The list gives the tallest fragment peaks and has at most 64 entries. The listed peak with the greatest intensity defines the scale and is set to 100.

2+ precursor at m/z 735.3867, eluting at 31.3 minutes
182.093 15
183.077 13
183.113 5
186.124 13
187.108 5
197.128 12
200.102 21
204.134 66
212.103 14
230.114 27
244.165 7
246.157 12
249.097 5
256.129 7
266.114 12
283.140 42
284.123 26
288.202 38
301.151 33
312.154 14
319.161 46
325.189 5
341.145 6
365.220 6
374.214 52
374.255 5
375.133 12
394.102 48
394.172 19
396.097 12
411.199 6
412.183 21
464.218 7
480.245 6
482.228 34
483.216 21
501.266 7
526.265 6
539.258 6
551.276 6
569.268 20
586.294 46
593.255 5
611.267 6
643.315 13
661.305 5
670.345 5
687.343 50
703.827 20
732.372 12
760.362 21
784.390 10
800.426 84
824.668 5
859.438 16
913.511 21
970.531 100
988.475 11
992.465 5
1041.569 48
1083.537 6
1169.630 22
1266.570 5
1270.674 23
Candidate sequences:
#1 QATQAGIITPDQAR: 99%
Error: -3.1 ppm | Source protein: C2HC/C3H-type domain-containing protein (LMXM_05_0850, E9AKJ1) | Observed mass: 1468.759 Da | Order not fixed by the main ion series: Q1-A2, P10-D11, A13-R14
Fragment annotation:
246.157	y2
374.214	y3
586.294	y5
687.343	y6
800.426	y7
913.511	y8
970.531	y9
1041.569	y10
1169.630	y11
1270.674	y12
200.102	b2
301.151	b3
670.345	b7
569.268	y5-NH3
182.093	b2-H2O
183.077	b2-NH3
283.140	b3-H2O
284.123	b3-NH3
411.199	b4-H2O
412.183	b4-NH3
482.228	b5-H2O
483.216	b5-NH3
539.258	b6-H2O
212.103	internal-TQ-H2O
230.114	internal-TQ
341.145	internal-PDQ
Apparently also in the isolation window: KGSLDC[+57.0215]VVEYNGK (2+), giving b2 186.124, y2 204.134, b5 501.266, b7 760.362, b8 859.438, b9 988.475

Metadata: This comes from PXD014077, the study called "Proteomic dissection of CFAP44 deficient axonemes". organism=Leishmania mexicana MHOM/GT/2001/U1103. Sample details: strain: MHOM/GT/2001/U1103 Cas9 T7; material: flagellar skeletons (axonemes) of promastigotes; genotype: parental (Cas9 T7); extract: detergent- and salt-insoluble flagellar skeleton fraction. Enzymatic digestion was performed using trypsin. The instrument in this experiment was Q Exactive; ions were fragmented by HCD.